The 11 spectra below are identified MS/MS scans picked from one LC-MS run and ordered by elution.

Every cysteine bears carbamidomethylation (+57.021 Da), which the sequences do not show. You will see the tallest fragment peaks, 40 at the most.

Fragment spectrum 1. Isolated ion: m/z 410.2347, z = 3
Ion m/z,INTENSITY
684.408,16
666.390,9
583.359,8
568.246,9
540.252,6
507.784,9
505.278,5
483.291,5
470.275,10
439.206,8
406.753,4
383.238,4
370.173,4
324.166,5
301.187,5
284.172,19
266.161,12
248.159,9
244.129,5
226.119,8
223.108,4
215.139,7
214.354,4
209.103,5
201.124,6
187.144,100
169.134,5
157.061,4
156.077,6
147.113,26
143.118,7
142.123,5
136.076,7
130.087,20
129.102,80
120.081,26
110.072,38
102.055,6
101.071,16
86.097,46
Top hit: TLSDKTLSVHK (high, 99%)
Mass error: -0.0 ppm; Observed mass: 1227.682 Da; Residues the ladder does not order: T1-L2, S3-D4
Labelled peaks: imm(L/I) (86.097), imm(H) (110.072), y1-H2O (129.102), y1-NH3 (130.087), y1 (147.113), a2 (187.144), internal LS (201.124), b2 (215.139), internal DK (244.129), y2-H2O (266.161), y2 (284.172), internal SVH (324.166), y3 (383.238), y7^2+ (406.753), y4 (470.275), y9^2+ (507.784), y5 (583.359), y6-H2O (666.390), y6 (684.408)

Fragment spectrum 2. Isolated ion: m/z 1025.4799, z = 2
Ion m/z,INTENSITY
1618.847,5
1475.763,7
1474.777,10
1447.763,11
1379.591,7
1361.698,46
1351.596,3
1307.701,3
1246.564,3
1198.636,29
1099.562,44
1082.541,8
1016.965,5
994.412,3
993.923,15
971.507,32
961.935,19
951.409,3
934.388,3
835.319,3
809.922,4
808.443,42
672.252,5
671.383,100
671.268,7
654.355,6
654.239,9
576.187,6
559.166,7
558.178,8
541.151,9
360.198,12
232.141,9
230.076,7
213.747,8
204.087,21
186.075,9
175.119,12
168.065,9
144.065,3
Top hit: DNSDGSIYVQYHPTIQGR (fairly high, 90%)
Mass error: -4.8 ppm; Observed mass: 2048.945 Da; Residues the ladder does not order: D1-N2, S3-D4, G5-S6, P13-I15
Labelled peaks: y1 (175.119), b2 (230.076), y2 (232.141), y3 (360.198), b6-H2O (558.178), b6-NH3 (559.166), b6 (576.187), y6-NH3 (654.355), b7-H2O (671.268), y6 (671.383), b7-NH3 (672.252), y7 (808.443), y14^2+ (809.922), b8-NH3 (835.319), b9-NH3 (934.388), b9 (951.409), y8 (971.507), precursor-NH3^2+ (1016.965), y9-NH3 (1082.541), y9 (1099.562), y10 (1198.636), a12 (1351.596), y11 (1361.698), b12 (1379.591), y12 (1474.777), y14 (1618.847)

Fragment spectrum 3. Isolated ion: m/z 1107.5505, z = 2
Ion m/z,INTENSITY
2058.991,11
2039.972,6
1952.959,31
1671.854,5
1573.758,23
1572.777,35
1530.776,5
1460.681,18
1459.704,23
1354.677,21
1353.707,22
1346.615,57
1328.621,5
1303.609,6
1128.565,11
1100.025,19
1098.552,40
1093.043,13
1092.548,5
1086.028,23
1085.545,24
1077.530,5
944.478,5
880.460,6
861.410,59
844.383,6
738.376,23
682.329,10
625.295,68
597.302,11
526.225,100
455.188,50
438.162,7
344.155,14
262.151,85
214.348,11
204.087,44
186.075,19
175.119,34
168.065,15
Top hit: [Gln->pyro-Glu]-QTNQAVLISMQRPGSQTESR (fairly high, 90%)
Mass error: +0.3 ppm; Observed mass: 2213.086 Da; Residues the ladder does not order: Q1-N3, S9-R12, P13-E18
Labelled peaks: y1 (175.119), y2 (262.151), internal TNQ (344.155), b4-NH3 (438.162), b4 (455.188), b5 (526.225), a6 (597.302), b6 (625.295), y12^2+ (682.329), b7 (738.376), y8-NH3 (844.383), y8 (861.410), y16^2+ (880.460), y17^2+ (944.478), precursor-H2O^2+ (1098.552), y12-NH3 (1346.615), b12 (1353.707), y13-NH3 (1459.704), y14-NH3 (1572.777), y15-NH3 (1671.854), b18 (1952.959), b19 (2039.972)

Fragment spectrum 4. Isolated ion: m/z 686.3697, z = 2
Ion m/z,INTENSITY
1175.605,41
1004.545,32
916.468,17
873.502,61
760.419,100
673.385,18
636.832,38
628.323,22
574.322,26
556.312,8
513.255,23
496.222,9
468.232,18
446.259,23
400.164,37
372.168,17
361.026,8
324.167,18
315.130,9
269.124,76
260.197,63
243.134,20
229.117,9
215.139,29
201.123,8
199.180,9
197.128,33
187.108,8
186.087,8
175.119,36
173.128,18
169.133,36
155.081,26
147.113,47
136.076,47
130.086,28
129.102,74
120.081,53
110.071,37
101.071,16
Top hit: VPGNMISVQADLK (high, 99%)
Mass error: +1.5 ppm; Observed mass: 1370.725 Da; Residues the ladder does not order: G3-N4, A10-D11
Labelled peaks: imm(Q) (101.071), y1-H2O (129.102), y1-NH3 (130.086), y1 (147.113), internal PG (155.081), a2 (169.133), internal IS-CO (173.128), internal SV (187.108), b2 (197.128), internal IS (201.123), internal DL (229.117), y2 (260.197), internal PGN (269.124), internal QAD (315.130), internal PGNM (400.164), y4 (446.259), y5-H2O (556.312), y5 (574.322), y12-NH3^2+ (628.323), y12^2+ (636.832), y6 (673.385), y7 (760.419), y8 (873.502), y9 (1004.545), y11 (1175.605)

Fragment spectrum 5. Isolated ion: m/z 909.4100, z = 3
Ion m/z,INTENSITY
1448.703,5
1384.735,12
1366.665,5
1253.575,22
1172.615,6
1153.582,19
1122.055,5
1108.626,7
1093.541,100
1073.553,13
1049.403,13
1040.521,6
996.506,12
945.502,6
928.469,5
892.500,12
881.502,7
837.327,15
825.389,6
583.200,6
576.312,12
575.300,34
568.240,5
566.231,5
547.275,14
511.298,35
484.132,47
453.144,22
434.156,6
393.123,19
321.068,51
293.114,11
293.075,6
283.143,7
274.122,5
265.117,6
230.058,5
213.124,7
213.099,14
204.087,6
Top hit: CCYVFYEQQFEVQNQKPGVM[Oxidation]R (fairly high, 90%)
Mass error: -0.2 ppm; Observed mass: 2725.208 Da; Residues the ladder does not order: F5-Q9, F10-E11, N14-K16, P17-R21
Labelled peaks: a2 (293.075), b2 (321.068), b3 (484.132), y5-CH4SO (511.298), internal FYEQ (568.240), y5 (575.300), b4 (583.200), y8-NH3 (928.469), y8 (945.502), y9 (1073.553), y10-CH4SO (1108.626), y18^2+ (1122.055), y10 (1172.615), y12-CH4SO (1384.735), y12 (1448.703)

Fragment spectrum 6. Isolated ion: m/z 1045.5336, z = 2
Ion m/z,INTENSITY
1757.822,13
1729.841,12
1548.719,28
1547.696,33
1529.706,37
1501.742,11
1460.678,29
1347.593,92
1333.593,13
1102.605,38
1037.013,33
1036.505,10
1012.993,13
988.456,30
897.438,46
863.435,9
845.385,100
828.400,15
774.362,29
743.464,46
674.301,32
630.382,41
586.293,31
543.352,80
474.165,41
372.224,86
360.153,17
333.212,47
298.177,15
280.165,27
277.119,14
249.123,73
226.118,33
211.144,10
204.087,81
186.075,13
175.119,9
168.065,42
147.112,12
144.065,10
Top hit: KARDDELCPFDISPISVK (fairly high, 90%)
Mass error: +0.6 ppm; Observed mass: 2089.053 Da; Residues the ladder does not order: K1-D5, E6-C8, P9-D11, P14-I15, S16-V17
Labelled peaks: y1 (147.112), internal PI (211.144), internal ISP-H2O (280.165), internal ISP (298.177), y3 (333.212), internal PFD (360.153), y5 (543.352), b5 (586.293), y6 (630.382), b11^2+ (674.301), y7 (743.464), b13^2+ (774.362), b8 (988.456), precursor-NH3^2+ (1037.013), y10 (1102.605), b11 (1347.593), b12 (1460.678), b13-H2O (1529.706), b13 (1547.696), a15 (1729.841), b15 (1757.822)

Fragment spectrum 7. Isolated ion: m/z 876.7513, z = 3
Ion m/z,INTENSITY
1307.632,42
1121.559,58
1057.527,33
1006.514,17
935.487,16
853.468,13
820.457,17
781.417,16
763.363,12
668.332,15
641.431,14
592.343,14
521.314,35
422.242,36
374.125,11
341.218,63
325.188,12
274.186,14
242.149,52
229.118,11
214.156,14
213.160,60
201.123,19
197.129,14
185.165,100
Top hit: VLQLTTYDEEEWDADDLAVM[Oxidation]KK (fairly high, 90%)
Mass error: +0.3 ppm; Observed mass: 2627.232 Da; Residues the ladder does not order: V1-L2, L4-E11, D16-L17, M20-K22
Labelled peaks: a2 (185.165), internal DL-CO (201.123), b2 (213.160), internal LQ-CO (214.156), internal DL (229.118), internal LQ (242.149), b3 (341.218), y3 (422.242), y4 (521.314), y5 (592.343), y6-CH4SO (641.431), y7 (820.457), y8 (935.487), y9 (1006.514), y10 (1121.559), y11 (1307.632)

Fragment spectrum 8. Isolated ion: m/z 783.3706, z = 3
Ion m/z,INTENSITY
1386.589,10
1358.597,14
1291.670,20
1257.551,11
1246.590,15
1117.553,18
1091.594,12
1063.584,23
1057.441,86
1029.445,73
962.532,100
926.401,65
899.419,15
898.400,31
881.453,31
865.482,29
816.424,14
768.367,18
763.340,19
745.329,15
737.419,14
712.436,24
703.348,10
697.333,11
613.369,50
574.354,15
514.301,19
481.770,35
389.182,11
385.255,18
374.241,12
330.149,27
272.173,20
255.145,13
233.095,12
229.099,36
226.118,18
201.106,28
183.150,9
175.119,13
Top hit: GDRAEFSYMPMTPGAYSINIK (fairly high, 90%)
Mass error: -3.3 ppm; Observed mass: 2347.090 Da; Residues the ladder does not order: G1-S7, P10-M11, G14-A15, S17-I18, N19-K21
Labelled peaks: internal MP-CO (201.106), internal PGA (226.118), internal MP (229.099), internal MT (233.095), b6-NH3^2+ (330.149), y3 (374.241), internal PGAY (389.182), y9^2+ (481.770), y5 (574.354), y13-NH3^2+ (703.348), y6 (737.419), b7-H2O (745.329), b7 (763.340), y8 (865.482), b8 (926.401), y9 (962.532), a9 (1029.445), b9 (1057.441), y10 (1063.584), y12 (1291.670), a12 (1358.597), b12 (1386.589)

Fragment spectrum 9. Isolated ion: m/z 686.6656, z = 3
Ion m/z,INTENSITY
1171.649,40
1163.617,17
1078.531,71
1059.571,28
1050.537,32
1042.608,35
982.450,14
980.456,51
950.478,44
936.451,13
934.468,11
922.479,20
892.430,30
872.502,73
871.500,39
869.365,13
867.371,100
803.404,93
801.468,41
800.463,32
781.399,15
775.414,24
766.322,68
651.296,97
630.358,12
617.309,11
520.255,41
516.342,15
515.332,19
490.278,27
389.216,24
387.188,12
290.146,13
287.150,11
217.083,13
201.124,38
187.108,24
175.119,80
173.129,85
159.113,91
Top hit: SVFRPSEFQLTDMMVDR (high, 99%)
Mass error: +1.9 ppm; Observed mass: 2056.975 Da; Residues the ladder does not order: S1-V2, F3-R4, P5-E7
Labelled peaks: a2 (159.113), y1 (175.119), b2 (187.108), internal SE (217.083), y2 (290.146), y3 (389.216), b4 (490.278), y4 (520.255), y5 (651.296), y6 (766.322), a7 (775.414), b7 (803.404), y7 (867.371), a8 (922.479), y15^2+ (936.451), b8 (950.478), y8 (980.456), a9 (1050.537), b9 (1078.531)
Likely also present: TVEGIAGLDINIR/2 at m/z 685.88, with b2 (201.124), b4 (387.188), y4 (515.332), y5 (630.358), y7 (800.463), y8 (871.500)

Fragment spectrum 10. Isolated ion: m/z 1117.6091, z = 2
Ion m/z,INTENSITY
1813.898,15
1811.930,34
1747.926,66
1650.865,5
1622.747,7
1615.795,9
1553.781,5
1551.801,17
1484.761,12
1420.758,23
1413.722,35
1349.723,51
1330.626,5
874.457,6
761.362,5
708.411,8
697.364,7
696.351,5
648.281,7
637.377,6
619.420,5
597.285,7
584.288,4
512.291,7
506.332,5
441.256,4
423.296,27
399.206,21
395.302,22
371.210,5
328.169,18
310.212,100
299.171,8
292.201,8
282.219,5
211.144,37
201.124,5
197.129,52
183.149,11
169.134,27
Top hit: IPVLPVMAPNSQLLLYYM[Oxidation]R (high, 99%)
Mass error: +1.5 ppm; Observed mass: 2233.204 Da; Residues the ladder does not order: I1-P2, P5-V6, P9-L13, Y16-R19
Labelled peaks: internal PV-CO (169.134), a2 (183.149), internal PV (197.129), b2 (211.144), a3 (282.219), b3-H2O (292.201), b3 (310.212), internal PVM (328.169), a4 (395.302), internal PVMA (399.206), b4 (423.296), internal LPVM (441.256), internal PVLPV (506.332), b6 (619.420), internal PVLPVM (637.377), y4 (648.281), y5-CH4SO (697.364), y5 (761.362), y6 (874.457), y11-CH4SO (1349.723), y11 (1413.722), y12-CH4SO (1420.758), y12 (1484.761), y13-CH4SO (1551.801), y13 (1615.795), y14-CH4SO (1650.865), y15-CH4SO (1747.926), y15 (1811.930)

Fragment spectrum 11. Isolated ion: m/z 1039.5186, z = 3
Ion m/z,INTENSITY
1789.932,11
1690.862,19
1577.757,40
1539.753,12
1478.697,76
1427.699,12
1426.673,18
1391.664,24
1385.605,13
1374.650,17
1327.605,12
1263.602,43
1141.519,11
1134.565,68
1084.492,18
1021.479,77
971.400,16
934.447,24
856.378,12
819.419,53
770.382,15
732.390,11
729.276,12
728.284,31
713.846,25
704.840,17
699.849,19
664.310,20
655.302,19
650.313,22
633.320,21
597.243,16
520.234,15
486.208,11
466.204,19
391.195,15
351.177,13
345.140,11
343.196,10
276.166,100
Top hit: HGGVDMMKDIGSVVIVSQEISDSVIEDTR (high, 99%)
Mass error: +5.6 ppm; Observed mass: 3115.534 Da; Residues the ladder does not order: H1-V4, S12-V13, T28-R29
Labelled peaks: y2 (276.166), internal GSVV (343.196), internal SQE (345.140), b4 (351.177), y3 (391.195), b5 (466.204), b9^2+ (486.208), y4 (520.234), b6 (597.243), y5 (633.320), b13-H2O^2+ (655.302), b13^2+ (664.310), b14-H2O^2+ (704.840), b14^2+ (713.846), b7 (728.284), y6 (732.390), b15^2+ (770.382), y7 (819.419), b8 (856.378), y8 (934.447), b9 (971.400), y9 (1021.479), b10 (1084.492), y10 (1134.565), b11 (1141.519), y11 (1263.602), b13 (1327.605), y12-NH3 (1374.650), y12 (1391.664), b14 (1426.673), y13 (1478.697), b15 (1539.753), y14 (1577.757), y15 (1690.862), y16 (1789.932)

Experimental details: Species sampled: Dreissena polymorpha. Enzymatic digestion was performed using trypsin. The mass spectrometer used for acquisition was Q Exactive HF.